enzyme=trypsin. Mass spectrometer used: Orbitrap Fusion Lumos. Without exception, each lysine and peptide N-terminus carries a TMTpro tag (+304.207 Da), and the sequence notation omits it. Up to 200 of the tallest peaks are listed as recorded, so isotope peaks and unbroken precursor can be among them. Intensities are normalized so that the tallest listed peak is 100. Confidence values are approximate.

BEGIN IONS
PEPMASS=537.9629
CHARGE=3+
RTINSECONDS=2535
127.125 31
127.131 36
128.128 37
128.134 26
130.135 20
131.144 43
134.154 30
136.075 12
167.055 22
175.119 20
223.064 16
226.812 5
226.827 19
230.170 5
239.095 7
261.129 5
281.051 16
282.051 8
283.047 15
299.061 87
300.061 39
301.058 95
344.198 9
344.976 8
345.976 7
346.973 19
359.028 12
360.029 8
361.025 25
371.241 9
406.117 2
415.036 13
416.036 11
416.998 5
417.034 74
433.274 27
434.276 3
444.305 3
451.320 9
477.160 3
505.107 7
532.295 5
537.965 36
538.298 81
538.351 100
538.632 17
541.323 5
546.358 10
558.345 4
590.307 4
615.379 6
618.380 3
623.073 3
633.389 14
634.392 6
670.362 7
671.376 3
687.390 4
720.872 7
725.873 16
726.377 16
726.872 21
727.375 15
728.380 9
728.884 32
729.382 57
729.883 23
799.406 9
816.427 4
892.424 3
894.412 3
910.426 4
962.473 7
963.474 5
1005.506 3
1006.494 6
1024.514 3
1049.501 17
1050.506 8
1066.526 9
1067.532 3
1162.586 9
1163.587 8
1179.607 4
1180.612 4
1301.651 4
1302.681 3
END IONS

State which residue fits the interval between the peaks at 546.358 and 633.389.
Peak-to-peak difference 87.031; matches serine (S), residue mass 87.032.

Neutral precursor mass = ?
1610.867 Da, calculated as (m/z − 1.00728) × 3.

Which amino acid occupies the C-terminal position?
Residue: arginine (R).

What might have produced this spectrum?
QISYEENIRR [99%]

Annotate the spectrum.
tag reporter = 127.125; tag reporter = 127.131; tag reporter = 128.128; tag reporter = 128.134; tag reporter = 130.135; tag reporter = 131.144; tag reporter = 134.154; immonium Y = 136.075; y1 = 175.119; y5 2+ = 344.198; b1 = 433.274; b1 isotope = 434.276; y3 = 444.305; precursor-NH3 3+ = 532.295; precursor 3+ = 537.965; y4-NH3 = 541.323; b2 = 546.358; y4 = 558.345; y9 2+ = 590.307; b3-H2O = 615.379; b3 = 633.389; b3 isotope = 634.392; y5-NH3 = 670.362; y5 = 687.390; y6-NH3 = 799.406; y6 = 816.427; y7-NH3 = 962.473; y7-NH3 isotope = 963.474; y8-NH3 = 1049.501; y8-NH3 isotope = 1050.506; y8 = 1066.526; y8 isotope = 1067.532; y9-NH3 = 1162.586; y9-NH3 isotope = 1163.587; y9 = 1179.607; y9 isotope = 1180.612

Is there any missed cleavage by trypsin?
Missed after R9; count 1.